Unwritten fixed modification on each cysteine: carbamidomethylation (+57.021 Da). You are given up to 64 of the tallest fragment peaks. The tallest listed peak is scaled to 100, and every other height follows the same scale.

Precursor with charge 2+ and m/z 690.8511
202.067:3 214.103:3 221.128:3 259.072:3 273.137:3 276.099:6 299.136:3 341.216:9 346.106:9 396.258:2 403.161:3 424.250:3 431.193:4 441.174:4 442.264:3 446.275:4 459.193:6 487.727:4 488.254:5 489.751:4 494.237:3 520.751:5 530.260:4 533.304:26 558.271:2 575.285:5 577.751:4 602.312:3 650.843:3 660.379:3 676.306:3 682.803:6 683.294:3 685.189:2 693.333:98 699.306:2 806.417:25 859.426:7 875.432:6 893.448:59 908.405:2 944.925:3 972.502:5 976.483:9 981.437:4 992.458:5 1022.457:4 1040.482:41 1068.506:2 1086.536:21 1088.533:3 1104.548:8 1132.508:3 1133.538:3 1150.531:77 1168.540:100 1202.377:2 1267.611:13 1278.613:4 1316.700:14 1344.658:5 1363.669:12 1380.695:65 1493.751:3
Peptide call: LVQM(+15.99)SICSSLAR
How sure: 99%
Elemental formula: C56H101N17O19S2
Calculated monoisotopic mass: 1379.6901 Da
Precursor mass error: -1.8 ppm
Bonds covered: 9 of 11
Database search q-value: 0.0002
Protein match: 3'(2'),5'-bisphosphate nucleotidase 1 (Bpnt1, Q9Z0S1)
Position in protein: 53-64
Neutral mass: 1379.688 Da
Order not fixed by the main ion series: L10-R12
Annotated peaks:
276.10: int QM(+15.99)
341.22: b3
446.28: y4
488.25: b4
520.75: y9²⁺
533.30: y5
575.29: b5
676.31: y6-NH3
693.33: y6
806.42: y7
875.43: y8-H2O
893.45: y8
976.48: y9-CH4SO
1022.46: b9
1040.48: y9
1104.55: y10-CH4SO
1150.53: y10-H2O
1168.54: y10
1267.61: y11
1380.70: precursor

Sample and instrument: Species of origin: Mus musculus. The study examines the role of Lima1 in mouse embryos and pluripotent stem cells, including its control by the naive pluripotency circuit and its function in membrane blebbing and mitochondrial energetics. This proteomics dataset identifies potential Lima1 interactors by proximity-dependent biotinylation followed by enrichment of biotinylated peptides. Recorded for this sample: treatment: proximity-dependent biotinylation of Lima1 interactors; extract: anti-biotin antibody enrichment of biotinylated peptides. The proteins underwent trypsin digestion. Data were collected on timsTOF Pro. Fragment m/z values are singly charged equivalents where a charge could be assigned, and as recorded otherwise.